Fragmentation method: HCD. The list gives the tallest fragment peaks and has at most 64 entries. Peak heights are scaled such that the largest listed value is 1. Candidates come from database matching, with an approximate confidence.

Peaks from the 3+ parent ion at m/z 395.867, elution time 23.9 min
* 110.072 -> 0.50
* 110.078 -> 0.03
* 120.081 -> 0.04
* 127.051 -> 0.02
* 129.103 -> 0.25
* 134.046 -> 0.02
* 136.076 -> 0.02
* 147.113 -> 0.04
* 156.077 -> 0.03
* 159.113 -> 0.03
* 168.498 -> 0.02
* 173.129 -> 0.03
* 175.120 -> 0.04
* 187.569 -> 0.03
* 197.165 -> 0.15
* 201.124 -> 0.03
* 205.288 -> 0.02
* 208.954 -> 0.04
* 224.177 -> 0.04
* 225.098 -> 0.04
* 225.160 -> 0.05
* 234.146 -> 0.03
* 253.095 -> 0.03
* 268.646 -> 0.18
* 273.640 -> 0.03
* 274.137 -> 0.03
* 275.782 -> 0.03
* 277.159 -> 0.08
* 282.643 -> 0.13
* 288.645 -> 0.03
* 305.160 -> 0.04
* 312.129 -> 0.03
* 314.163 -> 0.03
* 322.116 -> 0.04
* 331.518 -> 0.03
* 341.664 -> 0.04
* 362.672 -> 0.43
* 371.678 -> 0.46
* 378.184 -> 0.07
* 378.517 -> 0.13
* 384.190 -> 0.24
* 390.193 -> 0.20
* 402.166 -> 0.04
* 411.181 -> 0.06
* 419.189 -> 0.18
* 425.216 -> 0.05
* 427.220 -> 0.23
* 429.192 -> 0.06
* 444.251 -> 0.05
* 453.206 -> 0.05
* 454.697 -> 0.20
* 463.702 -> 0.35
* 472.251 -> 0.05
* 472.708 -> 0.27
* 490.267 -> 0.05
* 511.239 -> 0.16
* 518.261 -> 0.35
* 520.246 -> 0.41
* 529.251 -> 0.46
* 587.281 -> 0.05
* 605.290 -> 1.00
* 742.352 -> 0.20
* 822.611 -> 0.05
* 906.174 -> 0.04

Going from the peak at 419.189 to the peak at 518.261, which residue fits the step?
It works out to 99.072, which fits valine (V) (residue mass 99.068).

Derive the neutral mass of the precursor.
Mass (neutral) 1184.579 Da, computed as (m/z − 1.00728) × 3.

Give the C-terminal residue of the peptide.
Aspartate (D).

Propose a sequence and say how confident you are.
KLSDHSVRED
Certainty: secure

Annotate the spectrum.
- 110.072: imm H
- 134.046: y1
- 173.129: internal LS-28
- 201.124: internal LS
- 224.177: b2-18
- 225.098: internal HS
- 225.160: b2-17
- 253.095: internal DH
- 282.643: b5-17(2+)
- 362.672: y6-18(2+)
- 371.678: y6(2+)
- 390.193: precursor-17(3+)
- 402.166: y3-17
- 419.189: y3
- 427.220: b4-17
- 429.192: y7(2+)
- 444.251: b4
- 463.702: y8-18(2+)
- 472.251: internal SVRE
- 472.708: y8(2+)
- 518.261: y4
- 520.246: y9-18(2+)
- 529.251: y9(2+)
- 587.281: y5-18
- 605.290: y5
- 742.352: y6

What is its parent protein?
Alsin (ALS2, Q96Q42), residues 351 to 360.

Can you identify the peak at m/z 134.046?
Ion y1 is the peak at m/z 134.046: the last residue (D), charge 1+.